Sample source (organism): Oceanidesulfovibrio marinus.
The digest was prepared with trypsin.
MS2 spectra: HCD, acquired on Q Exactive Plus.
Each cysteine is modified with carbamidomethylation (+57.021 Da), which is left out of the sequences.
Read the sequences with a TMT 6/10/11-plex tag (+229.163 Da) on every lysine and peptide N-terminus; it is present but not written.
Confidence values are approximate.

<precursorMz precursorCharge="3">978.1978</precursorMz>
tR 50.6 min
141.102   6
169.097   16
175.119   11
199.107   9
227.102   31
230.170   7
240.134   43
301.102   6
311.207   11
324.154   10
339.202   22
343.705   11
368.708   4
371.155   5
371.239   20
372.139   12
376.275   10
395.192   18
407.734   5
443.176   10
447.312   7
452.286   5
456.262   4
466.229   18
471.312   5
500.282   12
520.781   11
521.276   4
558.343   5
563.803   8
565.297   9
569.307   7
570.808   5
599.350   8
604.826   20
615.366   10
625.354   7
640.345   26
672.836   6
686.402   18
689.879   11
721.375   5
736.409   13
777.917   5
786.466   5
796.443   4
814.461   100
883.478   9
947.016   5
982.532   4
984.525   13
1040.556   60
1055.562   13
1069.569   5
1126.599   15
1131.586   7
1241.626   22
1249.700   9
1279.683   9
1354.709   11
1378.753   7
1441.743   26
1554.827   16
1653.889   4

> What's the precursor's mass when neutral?
Taking the proton mass 1.00728 off the m/z and then multiplying by 3 gives 2931.572 Da.

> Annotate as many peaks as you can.
175.12 y_1 +R | 371.24 y_3 +PV | 500.28 y_4 +E | 599.35 y_5 +V | 736.41 y_6 +H | 368.71 y_6 2+ | 883.48 y_7 +F | 984.53 y_8 +T | 1055.56 y_9 +A | 1126.60 y_10 +A | 563.80 y_10 2+ | 1241.63 y_11 +D | 1354.71 y_12 +L | 1441.74 y_13 +S | 721.38 y_13 2+ | 1554.83 y_14 +I | 777.92 y_14 2+ | 1653.89 y_15 +V | 947.02 y_18 2+ +PAA | 471.31 b_3 +LGA | 558.34 b_4 +S | 615.37 b_5 +G | 686.40 b_6 +A | 814.46 b_7 +Q | 1040.56 b_9 +PE | 1279.68 b_12 +PAA | 1378.75 b_13 +V | 786.47 a_7 | 141.10 int. PA-CO | 169.10 int. PA | 199.11 int. PE-CO | 227.10 int. PE | 240.13 int. PAA | 324.15 int. PEP | 339.20 int. PAAV | 395.19 int. PEPA | 452.29 int. PAAVI | 466.23 int. PEPAA | 565.30 int. PEPAAV | 230.17 tag ion

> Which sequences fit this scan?
LGASGAQPEPAAVISLDAATFHVEPVR, probability 99%

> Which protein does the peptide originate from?
Uncharacterized protein (DQK91_09215, A0A6P1ZGH5), residues 314 to 340.

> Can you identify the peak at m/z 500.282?
What appears at m/z 500.282 is y_4, namely the last 4 residues (EPVR), charge 1+.

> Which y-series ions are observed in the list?
y1, y3, y4, y5, y6, y7, y8, y9, y10, y11, y12, y13, y14, y15 and y18.